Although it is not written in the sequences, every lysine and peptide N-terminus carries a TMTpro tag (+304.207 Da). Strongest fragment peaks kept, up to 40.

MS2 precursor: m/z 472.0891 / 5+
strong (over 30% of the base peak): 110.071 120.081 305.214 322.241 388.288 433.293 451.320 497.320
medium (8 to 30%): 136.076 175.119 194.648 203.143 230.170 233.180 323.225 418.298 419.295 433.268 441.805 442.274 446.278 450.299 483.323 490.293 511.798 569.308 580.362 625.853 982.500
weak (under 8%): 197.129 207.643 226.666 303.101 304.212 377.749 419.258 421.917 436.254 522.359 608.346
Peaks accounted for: y1 175.119, y2++ 304.212, y2+++ 203.143, y3++ 377.749, y4++ 446.278, y5++ 511.798, y6++ 569.308, y7++ 625.853, b1 433.268, b2++ 433.293, b3++ 497.320, imm H 110.071, imm F 120.081, tag ion 305.214
Plausible peptides:
1. QKQLLDMHFKR, 0.99
Molecular formula: C88[13C]21H181N23[15N]6O25S
Calculated mass: 2355.4031 Da
Precursor mass error: +2.6 ppm
From protein: Transcriptional repressor CTCF (CTCF, P49711)
Position in protein: 534-544
Neutral mass: 2355.409 Da
Residues whose order the peaks leave open: none

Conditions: Sample organism: Homo sapiens. Sample conditions: strain: LNCaP; material: nuclear lysate. The digest was prepared with trypsin. The measurements used Orbitrap Exploris 480 as the mass spectrometer and HCD for fragmentation.